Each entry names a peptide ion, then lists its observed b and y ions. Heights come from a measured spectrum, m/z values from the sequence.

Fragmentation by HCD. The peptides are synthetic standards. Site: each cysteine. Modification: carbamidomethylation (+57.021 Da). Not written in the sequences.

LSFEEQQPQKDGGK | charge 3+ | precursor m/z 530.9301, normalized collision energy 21
- 201.123 = 210 b2
- 261.156 = 30 y3
- 365.198 = 20 y7++
- 477.234 = 10 b4
- 493.257 = 40 y9++
- 557.778 = 100 y10++
- 622.299 = 220 y11++
- 665.817 = 10 b11++
- 695.833 = 1000 y12++
- 729.389 = 20 y7
- 739.350 = 680 y13++

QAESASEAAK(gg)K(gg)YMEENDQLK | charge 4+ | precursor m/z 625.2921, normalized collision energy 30
- 147.113 = 260 y1
- 200.103 = 150 b2
- 260.197 = 140 y2
- 329.146 = 110 b3
- 388.255 = 140 y3
- 503.282 = 170 y4
- 503.729 = 110 y8++
- 551.935 = 60 y11+++
- 574.247 = 70 b6
- 575.614 = 40 y12+++
- 585.261 = 80 y9++
- 599.293 = 170 y13+++
- 617.325 = 460 y5
- 665.323 = 80 b11++
- 671.318 = 130 y15+++
- 694.997 = 60 y16+++
- 703.289 = 100 b7
- 706.330 = 270 y10++
- 724.008 = 60 y17+++
- 746.368 = 630 y6
- 827.399 = 680 y11++
- 862.917 = 600 y12++
- 875.411 = 1000 y7
- 898.436 = 650 y13++
- 962.957 = 120 y14++
- 1006.451 = 860 y8
- 1085.508 = 70 y17++
- 1169.514 = 310 y9
- 1411.652 = 50 y10

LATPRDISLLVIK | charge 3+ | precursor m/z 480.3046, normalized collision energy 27
- 147.113 = 90 y1
- 185.128 = 210 b2
- 260.197 = 110 y2
- 286.176 = 30 b3
- 359.265 = 50 y3
- 472.349 = 60 y4
- 484.282 = 30 b9++
- 577.369 = 340 y10++
- 585.433 = 30 y5
- 627.893 = 1000 y11++
- 663.411 = 900 y12++
- 672.465 = 40 y6
- 854.473 = 20 b8
- 967.557 = 50 b9
- 1179.710 = 20 b11

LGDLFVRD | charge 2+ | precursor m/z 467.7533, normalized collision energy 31
- 134.045 = 20 y1
- 171.113 = 130 b2
- 286.140 = 310 b3
- 290.146 = 60 y2
- 389.214 = 170 y3
- 399.224 = 20 b4
- 536.283 = 470 y4
- 649.367 = 340 y5
- 764.394 = 410 y6
- 821.415 = 1000 y7

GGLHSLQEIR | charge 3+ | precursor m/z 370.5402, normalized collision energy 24
- 115.050 = 120 b2
- 144.605 = 10 y2++
- 175.119 = 290 y1
- 226.616 = 20 b5++
- 273.156 = 40 y4++
- 283.158 = 90 b6++
- 288.203 = 640 y2
- 347.188 = 40 b7++
- 365.193 = 90 b4
- 411.709 = 20 b8++
- 417.246 = 1000 y3
- 441.743 = 160 y7++
- 452.225 = 100 b5
- 498.285 = 100 y8++
- 526.796 = 60 y9++
- 545.304 = 390 y4
- 565.309 = 140 b6
- 658.388 = 30 y5
- 693.368 = 60 b7
- 745.420 = 130 y6
- 822.410 = 20 b8

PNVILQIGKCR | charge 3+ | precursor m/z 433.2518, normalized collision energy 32
- 175.119 = 160 y1
- 212.103 = 530 b2
- 260.637 = 70 y4++
- 311.171 = 450 b3
- 317.179 = 60 y5++
- 335.150 = 150 y2
- 381.208 = 70 y6++
- 424.255 = 320 b4
- 437.750 = 290 y7++
- 463.245 = 110 y3
- 494.292 = 180 y8++
- 520.266 = 1000 y4
- 537.340 = 130 b5
- 543.826 = 110 y9++
- 600.848 = 100 y10++
- 633.350 = 610 y5
- 665.398 = 40 b6
- 761.409 = 350 y6
- 874.493 = 370 y7
- 987.577 = 160 y8

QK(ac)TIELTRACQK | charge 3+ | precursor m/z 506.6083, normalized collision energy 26
- 147.113 = 30 y1
- 299.171 = 40 b2
- 382.198 = 30 y6++
- 438.740 = 110 y7++
- 503.261 = 330 y8++
- 506.793 = 100 b8++
- 559.803 = 260 y9++
- 610.327 = 1000 y10++
- 686.356 = 40 b11++
- 695.380 = 50 y11++
- 763.388 = 10 y6
- 876.472 = 10 y7
- 1005.515 = 30 y8

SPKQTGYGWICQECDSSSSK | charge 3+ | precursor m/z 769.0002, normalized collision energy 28
- 147.113 = 70 y1
- 157.097 = 20 b3++
- 185.092 = 40 b2
- 234.145 = 100 y2
- 313.187 = 40 b3
- 321.177 = 110 y3
- 385.653 = 20 y7++
- 408.209 = 110 y4
- 410.203 = 90 b8++
- 441.246 = 40 b4
- 450.174 = 20 y8++
- 495.241 = 180 y5
- 503.243 = 480 b9++
- 514.203 = 50 y9++
- 542.293 = 70 b5
- 559.785 = 180 b10++
- 594.219 = 620 y10++
- 599.315 = 80 b6
- 610.268 = 170 y6
- 639.800 = 60 b11++
- 650.761 = 190 y11++
- 703.830 = 50 b12++
- 743.800 = 60 y12++
- 762.378 = 220 b7
- 770.299 = 480 y7
- 772.311 = 60 y13++
- 819.400 = 340 b8
- 882.354 = 20 y15++
- 899.341 = 500 y8
- 1005.479 = 670 b9
- 1027.400 = 440 y9
- 1118.563 = 300 b10
- 1187.430 = 1000 y10
- 1278.594 = 60 b11
- 1300.514 = 220 y11